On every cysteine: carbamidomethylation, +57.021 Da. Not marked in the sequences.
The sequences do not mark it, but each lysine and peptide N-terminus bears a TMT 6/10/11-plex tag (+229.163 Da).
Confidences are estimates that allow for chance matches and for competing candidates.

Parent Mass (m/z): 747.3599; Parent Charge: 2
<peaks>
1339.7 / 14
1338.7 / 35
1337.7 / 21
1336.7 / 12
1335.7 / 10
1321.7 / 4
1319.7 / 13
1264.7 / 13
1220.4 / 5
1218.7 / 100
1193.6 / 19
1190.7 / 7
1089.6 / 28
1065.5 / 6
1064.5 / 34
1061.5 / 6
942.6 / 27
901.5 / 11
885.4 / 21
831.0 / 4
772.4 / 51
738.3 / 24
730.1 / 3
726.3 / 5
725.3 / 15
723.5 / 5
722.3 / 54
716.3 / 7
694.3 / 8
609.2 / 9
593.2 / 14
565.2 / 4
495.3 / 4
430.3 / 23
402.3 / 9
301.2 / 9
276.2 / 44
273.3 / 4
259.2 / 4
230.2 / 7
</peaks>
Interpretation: AEYEYGFETR, firm
Mass error: +1.0 ppm
Bond coverage: 9 of 9
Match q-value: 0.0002
Stretches of unproven order: none
Matched peaks:
276.2: y2
609.2: y5
772.4: y6
901.5: y7
1064.5: y8
1193.6: y9
301.2: b1
430.3: b2
593.2: b3
722.3: b4
885.4: b5
942.6: b6
1089.6: b7
1218.7: b8
1319.7: b9
259.2: y2-NH3
273.3: a1
402.3: a2
565.2: a3
694.3: a4
1061.5: a7
1190.7: a8
738.3: p-H2O++
723.5: b4 M+1
1065.5: y8 M+1

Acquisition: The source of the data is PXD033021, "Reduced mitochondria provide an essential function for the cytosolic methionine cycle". Species sampled: Paratrimastix pyriformis. The protein sample was treated with trypsin for digestion. Recorded with CID fragmentation (instrument: Orbitrap Fusion). Low-resolution MS/MS; allow 0.5 m/z on fragment masses.